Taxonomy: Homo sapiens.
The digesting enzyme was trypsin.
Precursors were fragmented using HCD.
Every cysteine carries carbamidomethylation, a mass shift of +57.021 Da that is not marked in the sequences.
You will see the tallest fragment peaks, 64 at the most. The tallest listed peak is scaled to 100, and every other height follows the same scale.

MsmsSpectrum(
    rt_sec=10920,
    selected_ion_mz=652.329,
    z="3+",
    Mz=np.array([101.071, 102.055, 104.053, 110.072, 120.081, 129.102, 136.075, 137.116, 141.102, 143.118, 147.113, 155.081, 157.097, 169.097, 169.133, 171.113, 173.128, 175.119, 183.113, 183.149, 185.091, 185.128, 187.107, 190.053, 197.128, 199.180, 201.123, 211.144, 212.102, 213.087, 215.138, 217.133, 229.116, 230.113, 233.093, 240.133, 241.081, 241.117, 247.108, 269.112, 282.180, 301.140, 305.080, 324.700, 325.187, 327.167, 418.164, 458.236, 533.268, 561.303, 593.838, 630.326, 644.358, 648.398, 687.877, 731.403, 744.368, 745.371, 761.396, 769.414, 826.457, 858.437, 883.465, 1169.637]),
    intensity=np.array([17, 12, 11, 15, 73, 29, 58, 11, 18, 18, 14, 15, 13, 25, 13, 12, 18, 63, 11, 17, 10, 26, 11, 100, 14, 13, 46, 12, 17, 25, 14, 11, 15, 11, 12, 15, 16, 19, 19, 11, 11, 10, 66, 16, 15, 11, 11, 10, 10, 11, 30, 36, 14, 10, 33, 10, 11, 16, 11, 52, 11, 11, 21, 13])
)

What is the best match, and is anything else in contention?
(ac)-M(ox)DLYSTPAAALDRFVAR
Confidence: 0.99

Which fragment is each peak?
104.053 [imm M], 120.081 [imm F], 136.075 [imm Y], 141.102 [PA-CO internal], 143.118 [VA-CO internal], 169.097 [PA internal], 171.113 [VA internal], 175.119 [y1], 185.128 [AL internal], 190.053 [b1], 201.123 [DL-CO internal], 229.116 [DL internal], 240.133 [PAA internal], 241.081 [b2-CH4SO], 305.080 [b2], 324.700 [y5^2+], 418.164 [b3], 593.838 [y11^2+], 644.358 [y12^2+], 648.398 [y5], 687.877 [y13^2+], 769.414 [y14^2+], 883.465 [y16^2+], 1169.637 [y11-NH3]

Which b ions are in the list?
b1, b2 and b3.